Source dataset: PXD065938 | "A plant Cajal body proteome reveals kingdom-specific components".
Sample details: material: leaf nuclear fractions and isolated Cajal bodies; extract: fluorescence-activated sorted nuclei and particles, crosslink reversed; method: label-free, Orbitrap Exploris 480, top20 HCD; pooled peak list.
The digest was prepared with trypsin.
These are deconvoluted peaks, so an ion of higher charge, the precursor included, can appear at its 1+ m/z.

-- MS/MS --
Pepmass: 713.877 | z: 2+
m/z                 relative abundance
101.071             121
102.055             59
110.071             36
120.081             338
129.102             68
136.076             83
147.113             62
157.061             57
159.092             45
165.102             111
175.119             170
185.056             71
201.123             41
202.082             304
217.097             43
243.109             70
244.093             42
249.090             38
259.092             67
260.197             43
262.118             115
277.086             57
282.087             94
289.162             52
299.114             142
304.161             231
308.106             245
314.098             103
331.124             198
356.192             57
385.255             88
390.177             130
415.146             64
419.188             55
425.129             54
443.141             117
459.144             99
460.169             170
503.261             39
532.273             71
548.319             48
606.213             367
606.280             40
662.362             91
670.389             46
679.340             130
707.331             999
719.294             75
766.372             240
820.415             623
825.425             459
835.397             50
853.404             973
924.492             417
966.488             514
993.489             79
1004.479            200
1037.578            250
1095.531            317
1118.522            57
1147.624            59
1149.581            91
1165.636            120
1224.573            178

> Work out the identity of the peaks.
y1 +R 175.12, y3 +PI 385.26, y4 +Y 548.32, y5 +N 662.36, y6 +Y 825.43, y7 +V 924.49, y8 +L 1037.58, y9 +Q 1165.64, b2 +FN 262.12, b3 +Q 390.18, b4 +L 503.26, int(NQL) 356.19, Imm-Q 101.07, Imm-F 120.08, Imm-Y 136.08

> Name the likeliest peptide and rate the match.
FNQLVYNYPIR
P(correct): 0.99